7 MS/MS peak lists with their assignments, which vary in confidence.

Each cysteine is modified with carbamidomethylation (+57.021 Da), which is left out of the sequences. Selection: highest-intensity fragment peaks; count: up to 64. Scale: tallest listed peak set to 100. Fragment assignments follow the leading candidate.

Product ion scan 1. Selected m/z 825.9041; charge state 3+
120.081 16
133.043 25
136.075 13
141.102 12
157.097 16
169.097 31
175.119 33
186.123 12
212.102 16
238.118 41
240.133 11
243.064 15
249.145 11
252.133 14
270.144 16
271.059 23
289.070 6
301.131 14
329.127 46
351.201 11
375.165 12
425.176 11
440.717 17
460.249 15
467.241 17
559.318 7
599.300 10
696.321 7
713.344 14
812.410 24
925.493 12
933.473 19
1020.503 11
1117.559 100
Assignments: -
Best hit: no peptide assigned

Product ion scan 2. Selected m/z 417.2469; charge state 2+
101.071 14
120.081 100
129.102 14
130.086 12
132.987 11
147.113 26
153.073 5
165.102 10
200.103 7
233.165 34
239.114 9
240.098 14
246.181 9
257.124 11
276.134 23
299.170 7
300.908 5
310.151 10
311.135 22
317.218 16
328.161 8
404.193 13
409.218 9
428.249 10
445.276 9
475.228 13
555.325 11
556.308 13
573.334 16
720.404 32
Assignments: 101.07 [imm. Q] | 120.08 [imm. F] | 129.10 [y1-H2O] | 130.09 [y1-NH3] | 147.11 [y1] | 200.10 [int. QA] | 233.17 [a2] | 246.18 [y2] | 257.12 [int. QQ] | 276.13 [int. FQ] | 299.17 [int. QAV] | 317.22 [y3] | 328.16 [int. QQA] | 404.19 [int. FQQ] | 428.25 [y4-NH3] | 445.28 [y4] | 475.23 [int. FQQA] | 556.31 [y5-NH3] | 573.33 [y5] | 720.40 [y6]
Best hit: IFQQAVK
Posterior probability: 0.98
Theoretical neutral mass: 832.4807 Da; From protein: Alpha-1-acid glycoprotein (Orm1, P02764); Residues the ladder does not order: none

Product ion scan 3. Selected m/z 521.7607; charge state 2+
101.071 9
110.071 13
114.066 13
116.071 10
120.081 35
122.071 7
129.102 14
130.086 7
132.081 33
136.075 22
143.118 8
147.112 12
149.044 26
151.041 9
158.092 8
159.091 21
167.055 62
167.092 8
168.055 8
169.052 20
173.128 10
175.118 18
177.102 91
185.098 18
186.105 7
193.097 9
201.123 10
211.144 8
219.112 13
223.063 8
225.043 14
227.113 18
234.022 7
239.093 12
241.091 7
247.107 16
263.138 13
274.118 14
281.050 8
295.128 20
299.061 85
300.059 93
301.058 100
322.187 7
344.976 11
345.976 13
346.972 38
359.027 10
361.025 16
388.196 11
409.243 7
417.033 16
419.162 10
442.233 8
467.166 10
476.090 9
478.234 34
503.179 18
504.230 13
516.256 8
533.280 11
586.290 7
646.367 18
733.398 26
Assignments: -
Best hit: no confident match

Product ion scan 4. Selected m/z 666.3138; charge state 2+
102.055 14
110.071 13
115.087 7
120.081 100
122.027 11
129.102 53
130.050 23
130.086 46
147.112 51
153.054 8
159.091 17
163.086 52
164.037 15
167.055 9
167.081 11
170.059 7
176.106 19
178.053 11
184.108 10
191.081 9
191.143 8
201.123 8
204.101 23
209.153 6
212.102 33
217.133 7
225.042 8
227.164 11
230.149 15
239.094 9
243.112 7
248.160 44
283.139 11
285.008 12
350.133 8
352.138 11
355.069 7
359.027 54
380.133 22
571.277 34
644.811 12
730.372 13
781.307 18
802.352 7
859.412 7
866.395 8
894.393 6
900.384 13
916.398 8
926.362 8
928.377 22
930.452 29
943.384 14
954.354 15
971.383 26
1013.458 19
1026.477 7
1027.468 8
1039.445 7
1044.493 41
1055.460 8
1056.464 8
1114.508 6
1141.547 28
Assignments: -
Best hit: not identified

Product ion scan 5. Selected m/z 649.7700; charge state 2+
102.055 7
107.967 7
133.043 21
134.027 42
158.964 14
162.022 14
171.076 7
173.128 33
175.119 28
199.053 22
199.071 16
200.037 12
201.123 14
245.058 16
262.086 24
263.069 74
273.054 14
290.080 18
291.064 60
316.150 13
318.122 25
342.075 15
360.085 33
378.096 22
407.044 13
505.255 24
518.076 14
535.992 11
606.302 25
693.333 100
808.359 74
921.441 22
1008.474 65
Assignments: -
Best hit: no confident match

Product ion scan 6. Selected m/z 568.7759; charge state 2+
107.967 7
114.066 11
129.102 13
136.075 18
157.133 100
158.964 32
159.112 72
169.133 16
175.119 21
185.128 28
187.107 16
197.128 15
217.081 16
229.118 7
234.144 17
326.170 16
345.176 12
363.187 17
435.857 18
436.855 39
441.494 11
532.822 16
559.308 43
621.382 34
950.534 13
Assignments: -
Best hit: no confident match

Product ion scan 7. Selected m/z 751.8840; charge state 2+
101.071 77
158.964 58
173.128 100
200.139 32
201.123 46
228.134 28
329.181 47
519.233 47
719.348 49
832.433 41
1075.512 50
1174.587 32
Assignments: 200.14 [b2] | 329.18 [b3] | 519.23 [y4] | 1174.59 [y10]
Best hit: KAETVEPKTCSPR
Posterior probability: 0.45
Alternative assignments: other (confidence 0.55)

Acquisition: In terms of species, the sample is from Rattus norvegicus. Protein cleavage by trypsin.